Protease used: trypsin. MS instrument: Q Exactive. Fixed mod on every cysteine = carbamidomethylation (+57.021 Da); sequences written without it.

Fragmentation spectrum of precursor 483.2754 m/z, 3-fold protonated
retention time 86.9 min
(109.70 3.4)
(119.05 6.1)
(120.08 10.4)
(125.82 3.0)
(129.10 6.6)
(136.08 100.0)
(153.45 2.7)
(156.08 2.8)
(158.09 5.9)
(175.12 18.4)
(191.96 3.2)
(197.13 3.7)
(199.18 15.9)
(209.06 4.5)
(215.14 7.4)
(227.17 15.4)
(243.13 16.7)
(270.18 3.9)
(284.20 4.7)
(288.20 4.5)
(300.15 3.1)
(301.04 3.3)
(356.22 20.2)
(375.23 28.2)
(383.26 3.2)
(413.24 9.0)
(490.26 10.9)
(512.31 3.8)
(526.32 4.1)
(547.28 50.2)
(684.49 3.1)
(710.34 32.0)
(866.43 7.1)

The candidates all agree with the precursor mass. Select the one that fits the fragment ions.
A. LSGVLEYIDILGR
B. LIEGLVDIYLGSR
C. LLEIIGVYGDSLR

C, LLEIIGVYGDSLR.

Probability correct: 0.99
Ions assigned:
175.12: y1 +R
288.20: y2 +L
375.23: y3 +S
490.26: y4 +D
547.28: y5 +G
710.34: y6 +Y
866.43: y8 +GV
227.17: b2 +LL
356.22: b3 +E
158.09: y1-NH3
199.18: a2
215.14: internal LE-CO
243.13: internal LE
270.18: internal IGV
284.20: internal IIG
383.26: internal IIGV
413.24: internal EIIG
136.08: immonium Y